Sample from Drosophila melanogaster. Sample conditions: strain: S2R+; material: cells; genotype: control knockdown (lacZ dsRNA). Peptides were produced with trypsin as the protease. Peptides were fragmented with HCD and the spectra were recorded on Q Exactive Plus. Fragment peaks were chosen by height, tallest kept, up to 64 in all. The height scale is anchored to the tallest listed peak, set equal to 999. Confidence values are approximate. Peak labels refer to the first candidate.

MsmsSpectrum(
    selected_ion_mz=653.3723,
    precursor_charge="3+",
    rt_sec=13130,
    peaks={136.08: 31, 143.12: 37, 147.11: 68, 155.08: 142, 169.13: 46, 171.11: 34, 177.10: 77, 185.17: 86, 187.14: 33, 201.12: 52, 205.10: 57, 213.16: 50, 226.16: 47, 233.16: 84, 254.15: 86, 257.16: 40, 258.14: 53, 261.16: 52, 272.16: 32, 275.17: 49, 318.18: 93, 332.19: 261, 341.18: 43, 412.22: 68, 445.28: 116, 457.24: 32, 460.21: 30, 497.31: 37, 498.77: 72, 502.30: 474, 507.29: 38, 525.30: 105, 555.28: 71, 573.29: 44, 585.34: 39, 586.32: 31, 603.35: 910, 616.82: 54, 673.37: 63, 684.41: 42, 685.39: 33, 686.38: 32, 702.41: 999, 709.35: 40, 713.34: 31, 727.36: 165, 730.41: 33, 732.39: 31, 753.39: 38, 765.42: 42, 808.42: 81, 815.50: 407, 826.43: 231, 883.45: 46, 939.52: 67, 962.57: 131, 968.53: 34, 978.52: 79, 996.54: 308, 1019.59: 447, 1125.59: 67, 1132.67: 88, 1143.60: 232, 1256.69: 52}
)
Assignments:
- y(1), 147.11
- y(2), 275.17
- y(3), 332.19
- y(4), 445.28
- y(5), 502.30
- y(6), 603.35
- y(7), 702.41
- y(8), 815.50
- y(9), 962.57
- y(10), 1019.59
- y(11), 1132.67
- b(2), 155.08
- b(3), 254.15
- b(4), 341.18
- b(5), 412.22
- b(6), 525.30
- b(8), 727.36
- b(9), 826.43
- b(10), 939.52
- b(11), 996.54
- b(12), 1143.60
- b(13), 1256.69
- y(2)-18, 257.16
- y(2)-17, 258.14
- y(6)-18, 585.34
- y(6)-17, 586.32
- y(7)-18, 684.41
- y(7)-17, 685.39
- b(6)-18, 507.29
- b(8)-18, 709.35
- b(9)-18, 808.42
- b(11)-18, 978.52
- b(12)-18, 1125.59
- a(3), 226.16
- a(6), 497.31
- internal-LG-28, 143.12
- internal-LG, 171.11
- internal-GF-28, 177.10
- internal-VL-28, 185.17
- internal-IS, 201.12
- internal-GF, 205.10
- internal-VL, 213.16
- internal-FL-28, 233.16
- internal-FL, 261.16
- internal-SAI, 272.16
- internal-LGF, 318.18
Peptide call: GPVSAISDVLGFLVTGLGQK (very strong)
Modified residues: none
Chemical formula: C89H148N22O27
Calculated monoisotopic mass: 1957.0884 Da
Precursor mass error: +3.4 ppm
Backbone bonds with an ion: 17 of 19
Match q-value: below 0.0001
Protein match: Cleavage and polyadenylation specificity factor subunit 1 (Cpsf160, Q9V726)
Position in protein: 1183-1202
Organism: Drosophila melanogaster
Measured neutral mass: 1957.095 Da